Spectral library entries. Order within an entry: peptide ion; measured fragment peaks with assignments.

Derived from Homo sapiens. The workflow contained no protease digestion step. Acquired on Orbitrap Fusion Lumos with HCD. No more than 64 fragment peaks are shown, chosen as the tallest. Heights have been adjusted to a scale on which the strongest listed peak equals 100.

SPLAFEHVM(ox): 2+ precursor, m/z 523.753
110.071 7 imm. H
120.058 6
120.081 23 imm. F
122.055 5
129.102 14
132.102 7
136.076 36
157.097 46 a2
166.053 17 y1
166.086 29
173.129 23
182.045 9
182.081 13
183.113 5
183.149 19 internal-PL-CO
185.092 40 b2
185.165 6
199.071 13
201.123 17 y2-CH4SO
207.113 5
211.144 11 internal-PL
229.118 7
235.108 5
263.070 6
265.122 9 y2
279.170 17
280.164 9 b3-H2O
282.182 6 internal-PLA
295.165 8
298.176 23 b3
328.641 13
366.638 11
369.213 12 b4
375.150 6
384.156 12
402.181 22 y3
414.177 8 internal-FEH
418.188 6
458.261 5
467.742 8
473.720 14
480.237 36 y8 2+
485.215 11 internal-AFEH
485.314 52
487.312 57
513.249 5 internal-FEHV
531.224 11 y4
584.283 16
598.299 9
678.292 46 y5
685.333 10 y6-CH4SO
697.369 13
703.306 7
717.356 5
749.330 100 y6
767.306 21
783.407 7
798.416 9 y7-CH4SO
845.489 7
846.400 7
862.414 62 y7
890.426 5
946.434 8
947.445 10
Conf.: 0.99